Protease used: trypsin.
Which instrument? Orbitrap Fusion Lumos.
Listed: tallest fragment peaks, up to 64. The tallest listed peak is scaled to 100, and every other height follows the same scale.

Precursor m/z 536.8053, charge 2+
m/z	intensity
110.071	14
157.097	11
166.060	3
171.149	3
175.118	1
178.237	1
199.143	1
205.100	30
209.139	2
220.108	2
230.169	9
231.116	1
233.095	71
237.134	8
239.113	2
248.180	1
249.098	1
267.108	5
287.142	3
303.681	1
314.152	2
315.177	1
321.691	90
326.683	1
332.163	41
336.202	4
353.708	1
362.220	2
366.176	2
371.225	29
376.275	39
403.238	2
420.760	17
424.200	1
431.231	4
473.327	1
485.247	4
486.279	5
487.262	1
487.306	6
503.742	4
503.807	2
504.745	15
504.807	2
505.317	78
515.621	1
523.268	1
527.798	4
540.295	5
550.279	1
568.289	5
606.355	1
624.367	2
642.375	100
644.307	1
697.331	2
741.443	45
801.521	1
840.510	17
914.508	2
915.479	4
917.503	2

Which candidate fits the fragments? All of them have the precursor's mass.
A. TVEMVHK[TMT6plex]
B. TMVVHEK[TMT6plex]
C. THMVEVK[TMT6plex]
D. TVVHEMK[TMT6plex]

Candidate B.

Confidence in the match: 99%
Peak assignments: y1 (376.28), y2 (505.32), y3 (642.38), y4 (741.44), y4^2 (371.23), y5 (840.51), y5^2 (420.76), y6^2 (486.28), b2 (233.10), b3 (332.16), b4 (431.23), b5 (568.29), b6 (697.33), y2-18 (487.31), y3-18 (624.37), y4-18^2 (362.22), b3-18 (314.15), b5-18 (550.28), a2 (205.10), a4 (403.24), a5 (540.30), prec-18^2 (527.80), internal-VV-28 (171.15), internal-VV (199.14), internal-VH-28 (209.14), internal-MV (231.12), internal-VH (237.13), internal-HE-28 (239.11), internal-HE-18 (249.10), internal-HE (267.11), internal-VVH (336.20), internal-VHE (366.18), imm H (110.07), cleaved tag (230.17)